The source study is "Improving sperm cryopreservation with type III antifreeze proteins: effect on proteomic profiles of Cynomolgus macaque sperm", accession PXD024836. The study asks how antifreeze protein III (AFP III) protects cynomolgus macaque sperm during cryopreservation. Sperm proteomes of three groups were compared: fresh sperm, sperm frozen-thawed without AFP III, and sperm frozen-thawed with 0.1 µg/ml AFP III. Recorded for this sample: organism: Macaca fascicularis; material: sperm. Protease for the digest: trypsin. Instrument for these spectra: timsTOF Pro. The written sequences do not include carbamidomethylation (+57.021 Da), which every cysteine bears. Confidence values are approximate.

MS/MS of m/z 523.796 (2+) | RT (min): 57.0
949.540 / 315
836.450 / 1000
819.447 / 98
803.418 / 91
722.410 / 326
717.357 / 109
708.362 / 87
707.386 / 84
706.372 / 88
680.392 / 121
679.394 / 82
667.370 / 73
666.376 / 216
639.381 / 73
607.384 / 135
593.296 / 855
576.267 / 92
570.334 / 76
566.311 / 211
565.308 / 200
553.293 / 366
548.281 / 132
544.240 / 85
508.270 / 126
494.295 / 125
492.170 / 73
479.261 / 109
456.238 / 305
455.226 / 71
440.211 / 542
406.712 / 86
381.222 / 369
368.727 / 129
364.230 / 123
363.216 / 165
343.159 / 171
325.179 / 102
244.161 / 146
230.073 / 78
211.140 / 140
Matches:
  PINDIIHPK	99%
Calculated monoisotopic mass: 1045.5920 Da | Cleavages seen: 7 of 8 | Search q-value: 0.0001 | Precursor neutral mass: 1045.577 Da | Order not shown by the fragments: P8-K9
Identified fragments:
211.140,b2
230.073,int. ND
244.161,y2
325.179,b3
343.159,int. IND
364.230,int. IIH
381.222,y3
440.211,b4
456.238,int. INDI
494.295,y4
553.293,b5
607.384,y5
666.376,b6
722.410,y6
803.418,b7
819.447,y7-NH3
836.450,y7
949.540,y8